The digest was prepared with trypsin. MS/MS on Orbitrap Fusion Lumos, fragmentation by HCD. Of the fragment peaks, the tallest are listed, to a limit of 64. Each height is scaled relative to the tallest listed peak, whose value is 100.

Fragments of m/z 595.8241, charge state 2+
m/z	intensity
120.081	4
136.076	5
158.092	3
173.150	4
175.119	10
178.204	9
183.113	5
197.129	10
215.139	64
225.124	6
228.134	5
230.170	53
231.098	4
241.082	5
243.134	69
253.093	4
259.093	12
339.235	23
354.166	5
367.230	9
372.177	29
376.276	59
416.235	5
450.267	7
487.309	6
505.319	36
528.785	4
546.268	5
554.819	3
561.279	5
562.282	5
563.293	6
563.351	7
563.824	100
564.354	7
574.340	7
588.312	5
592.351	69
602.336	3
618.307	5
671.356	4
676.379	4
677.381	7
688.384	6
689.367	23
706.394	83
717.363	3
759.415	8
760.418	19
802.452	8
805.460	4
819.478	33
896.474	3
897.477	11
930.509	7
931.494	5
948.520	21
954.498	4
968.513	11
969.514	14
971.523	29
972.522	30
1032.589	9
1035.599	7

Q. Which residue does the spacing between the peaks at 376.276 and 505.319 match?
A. Spacing 129.043 -> glutamate (E), residue mass 129.043.

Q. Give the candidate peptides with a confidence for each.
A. LEELNSEK[TMT6plex], probability 0.90

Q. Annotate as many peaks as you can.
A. a2+ (215.139) | b2-H2O+ (225.124) | int. LN (228.134) | whole tag (230.170) | int. EE-CO (231.098) | int. EE-H2O (241.082) | b2+ (243.134) | int. EE (259.093) | b3-H2O+ (354.166) | b3+ (372.177) | y1+ (376.276) | y2-H2O+ (487.309) | y2+ (505.319) | y3-H2O+ (574.340) | y3+ (592.351) | y4-H2O+ (688.384) | y4-NH3+ (689.367) | y4+ (706.394) | y5-NH3+ (802.452) | y5+ (819.478) | y6-H2O+ (930.509) | y6-NH3+ (931.494) | y6+ (948.520)

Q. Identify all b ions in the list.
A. b2 and b3.

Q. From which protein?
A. Glycogen debranching enzyme (Agl, F8VPN4), residues 378 to 385.